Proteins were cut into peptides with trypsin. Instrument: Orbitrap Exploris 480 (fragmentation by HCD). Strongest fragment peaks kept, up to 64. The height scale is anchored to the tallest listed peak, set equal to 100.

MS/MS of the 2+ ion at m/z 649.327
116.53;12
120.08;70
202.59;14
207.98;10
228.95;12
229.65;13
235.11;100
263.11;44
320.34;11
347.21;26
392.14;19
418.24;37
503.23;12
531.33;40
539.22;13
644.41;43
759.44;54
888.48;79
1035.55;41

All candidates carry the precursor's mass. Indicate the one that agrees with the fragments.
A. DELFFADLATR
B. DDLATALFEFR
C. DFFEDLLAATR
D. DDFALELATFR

Result: C, DFFEDLLAATR. b and y ions matched: 1 for A, 0 for B, 9 for C and 0 for D.

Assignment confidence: 99%
Peak labels:
120.08: Imm-F
235.11: a2
263.11: b2
347.21: y3
418.24: y4
531.33: y5
539.22: b4
644.41: y6
759.44: y7
888.48: y8
1035.55: y9